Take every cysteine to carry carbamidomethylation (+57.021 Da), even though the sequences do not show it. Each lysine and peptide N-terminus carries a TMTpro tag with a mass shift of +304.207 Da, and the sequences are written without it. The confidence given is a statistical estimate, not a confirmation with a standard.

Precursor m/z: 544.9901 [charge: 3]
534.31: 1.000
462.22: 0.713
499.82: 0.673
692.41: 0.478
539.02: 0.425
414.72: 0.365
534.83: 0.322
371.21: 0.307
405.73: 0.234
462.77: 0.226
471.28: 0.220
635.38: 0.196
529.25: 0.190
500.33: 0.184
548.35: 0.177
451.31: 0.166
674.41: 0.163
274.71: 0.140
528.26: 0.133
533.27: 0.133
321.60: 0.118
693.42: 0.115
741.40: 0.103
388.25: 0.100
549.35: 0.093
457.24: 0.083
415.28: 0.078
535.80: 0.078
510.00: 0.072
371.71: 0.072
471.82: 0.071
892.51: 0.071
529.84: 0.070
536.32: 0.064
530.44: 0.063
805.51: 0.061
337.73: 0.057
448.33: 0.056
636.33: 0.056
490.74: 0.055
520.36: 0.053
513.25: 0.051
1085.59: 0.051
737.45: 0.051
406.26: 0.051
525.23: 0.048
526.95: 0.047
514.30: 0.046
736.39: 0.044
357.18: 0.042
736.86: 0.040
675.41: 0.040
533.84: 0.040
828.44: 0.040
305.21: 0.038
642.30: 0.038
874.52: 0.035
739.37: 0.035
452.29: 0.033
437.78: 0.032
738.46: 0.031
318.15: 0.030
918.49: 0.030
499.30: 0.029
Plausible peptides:
1. AHEVSLGSPK (99%)
PTMs: only the fixed ones
Theoretical neutral mass: 1631.9492 Da
Share of listed intensity explained: 68%
Backbone bonds with an ion: 8 of 9
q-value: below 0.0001
Organism: Streptomyces formicae
Precursor neutral mass: 1631.948 Da
Order taken from the database: A1-H2
Peak labels:
ion	m/z
y1	451.31
y2	548.35
y2(2+)	274.71
y3	635.38
y3(2+)	318.15
y4	692.41
y5	805.51
y6	892.51
b2	513.25
b3	642.30
b3(2+)	321.60
b4	741.40
b4(2+)	371.21
b5	828.44
b5(2+)	414.72
b6(2+)	471.28
b7(2+)	499.82
b8	1085.59
y4-H2O	674.41
y6-H2O	874.52
b5-H2O(2+)	405.73
b6-H2O(2+)	462.22
b8-H2O(2+)	534.31
precursor-H2O(3+)	539.02
y1+i	452.29
y3+i	636.33
y4+i	693.42

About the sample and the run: Sampled organism(s): Streptomyces formicae. Recorded for this sample: material: whole-cell biomass; medium: SFM agar; time: 5 days growth. The peptides come from proteins digested with trypsin. Run on Orbitrap Eclipse, fragmented with CID. MS2 resolution: low (0.5 m/z tolerance).